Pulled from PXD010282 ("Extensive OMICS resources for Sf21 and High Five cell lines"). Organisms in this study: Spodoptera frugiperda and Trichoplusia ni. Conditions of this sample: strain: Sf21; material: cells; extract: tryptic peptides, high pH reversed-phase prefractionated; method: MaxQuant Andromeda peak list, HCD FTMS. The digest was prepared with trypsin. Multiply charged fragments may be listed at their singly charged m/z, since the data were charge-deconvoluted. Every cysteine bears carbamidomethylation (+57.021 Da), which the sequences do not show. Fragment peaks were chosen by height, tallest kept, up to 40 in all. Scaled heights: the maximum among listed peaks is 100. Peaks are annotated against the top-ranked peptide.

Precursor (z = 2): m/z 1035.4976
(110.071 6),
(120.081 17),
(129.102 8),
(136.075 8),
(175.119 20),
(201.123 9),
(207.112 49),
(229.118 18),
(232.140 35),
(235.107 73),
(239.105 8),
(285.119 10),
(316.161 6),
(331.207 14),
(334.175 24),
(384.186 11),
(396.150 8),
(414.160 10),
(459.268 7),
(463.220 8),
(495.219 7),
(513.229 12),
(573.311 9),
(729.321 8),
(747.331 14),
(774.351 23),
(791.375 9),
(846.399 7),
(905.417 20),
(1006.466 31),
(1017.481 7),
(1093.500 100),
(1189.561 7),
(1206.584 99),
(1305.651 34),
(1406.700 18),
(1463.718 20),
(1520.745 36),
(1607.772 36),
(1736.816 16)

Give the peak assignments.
{"y1": 175.119, "y2": 232.140, "y3": 331.207, "y4": 459.268, "y5": 573.311, "y6": 791.375, "y7": 905.417, "y8": 1006.466, "y9": 1093.500, "y10": 1206.584, "y11": 1305.651, "y12": 1406.700, "y13": 1463.718, "y14": 1520.745, "y15": 1607.772, "y16": 1736.816, "b2": 235.107, "b3": 334.175, "b4": 463.220, "y6-NH3": 774.351, "y10-NH3": 1189.561, "b8-H2O": 747.331, "b9-H2O": 846.399, "a2": 207.112, "int. TV": 201.123, "int. VE": 229.118, "Imm-F": 120.081}

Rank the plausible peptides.
1. SFVESGGTVLSTNW(+31.99)NQVGR: probable, 90%

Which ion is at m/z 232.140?
The ion y2 accounts for m/z 232.140: the last 2 residues (GR), charge 1+.

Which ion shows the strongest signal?
The identity of the m/z 1093.500 peak is y9: the last 9 residues (STNWNQVGR), charge 1+.

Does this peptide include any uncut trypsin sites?
None.

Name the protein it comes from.
Protein SGT1 homolog (LOC118280375, A0A9R0DIZ0, Spodoptera frugiperda), residues 181 to 199; it is shared, with other genes numbering 1.